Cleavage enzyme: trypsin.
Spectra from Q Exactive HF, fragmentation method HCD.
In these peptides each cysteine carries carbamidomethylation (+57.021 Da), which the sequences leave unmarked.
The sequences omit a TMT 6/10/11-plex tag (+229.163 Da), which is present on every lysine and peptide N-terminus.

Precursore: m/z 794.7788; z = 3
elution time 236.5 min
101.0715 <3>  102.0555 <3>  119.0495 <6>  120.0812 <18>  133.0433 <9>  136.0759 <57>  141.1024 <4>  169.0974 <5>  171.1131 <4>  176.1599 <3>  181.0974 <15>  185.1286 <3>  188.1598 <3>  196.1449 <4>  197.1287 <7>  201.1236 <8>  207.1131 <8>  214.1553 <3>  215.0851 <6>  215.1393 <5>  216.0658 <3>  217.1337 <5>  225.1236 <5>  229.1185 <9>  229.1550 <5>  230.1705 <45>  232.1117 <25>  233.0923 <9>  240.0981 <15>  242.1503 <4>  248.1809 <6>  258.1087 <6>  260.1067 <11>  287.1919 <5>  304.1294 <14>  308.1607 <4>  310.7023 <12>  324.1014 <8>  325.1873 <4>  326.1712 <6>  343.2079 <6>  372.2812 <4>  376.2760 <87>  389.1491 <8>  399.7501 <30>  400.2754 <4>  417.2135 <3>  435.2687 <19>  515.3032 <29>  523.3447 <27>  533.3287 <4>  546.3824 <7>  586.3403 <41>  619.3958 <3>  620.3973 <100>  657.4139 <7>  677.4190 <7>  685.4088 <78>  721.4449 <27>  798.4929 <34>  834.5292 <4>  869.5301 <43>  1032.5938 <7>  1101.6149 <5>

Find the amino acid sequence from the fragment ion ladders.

The neutral mass calculated from the precursor m/z 794.7788 and charge 3+ is 2381.315 Da.

y series (read from the C-terminus; start 19.018, water plus a proton):
y1 376.2760: +357.2582 = K(+229.16)
y2 523.3447: +147.0687 = F
y3 620.3973: +97.0526 = P
y4 721.4449: +101.0476 = T
y5 834.5292: +113.0843 = L/I
The last y ion falls 1547.79 short of MH+, which corresponds to a gap (residues unknown)

b series, N-terminal residue first, counted from a proton (1.007):
b1 287.1919: +286.1846 = G with the terminal +229.16
b2 400.2754: +113.0835 = L/I
b3 515.3032: +115.0278 = D
b4 586.3403: +71.0371 = A
b5 685.4088: +99.0685 = V
b6 798.4929: +113.0841 = L/I
b7 869.5301: +71.0372 = A
b8 1032.5938: +163.0637 = Y

The complement of y 834.5292 lies 516.21 from b 1032.5938: a gap (residues unknown)

Together the steps give GLDAVLAY<gap 516.21>LTPFK, with each open stretch written as its mass. L stands for leucine or isoleucine, which have the same mass.

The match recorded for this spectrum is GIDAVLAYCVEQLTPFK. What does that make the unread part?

516.21 = C[Carbamidomethyl]VEQ (calculated 516.200)
Total: 2381.307 Da calculated, 2381.315 Da from the precursor.

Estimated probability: 0.99
Peak labels:
| m/z | ion |
|---|---|
| 101.0715 | imm Q |
| 102.0555 | imm E |
| 120.0812 | imm F |
| 133.0433 | imm C(cam) |
| 136.0759 | imm Y |
| 171.1131 | int(AV) |
| 185.1286 | int(LA) |
| 197.1287 | int(LT-H2O) |
| 201.1236 | int(ID-CO) |
| 214.1553 | int(QL-CO) |
| 215.1393 | int(LT) |
| 229.1185 | int(ID) |
| 230.1705 | intact tag |
| 232.1117 | int(CV-CO) |
| 240.0981 | int(EQ-H2O) |
| 242.1503 | int(QL) |
| 258.1087 | int(EQ) |
| 260.1067 | int(CV) |
| 287.1919 | b1 |
| 310.7023 | y3(2+) |
| 324.1014 | int(YC) |
| 372.2812 | a2 |
| 376.2760 | y1 |
| 389.1491 | int(CVE) |
| 400.2754 | b2 |
| 515.3032 | b3 |
| 523.3447 | y2 |
| 586.3403 | b4 |
| 620.3973 | y3 |
| 657.4139 | a5 |
| 685.4088 | b5 |
| 721.4449 | y4 |
| 798.4929 | b6 |
| 834.5292 | y5 |
| 869.5301 | b7 |
| 1032.5938 | b8 |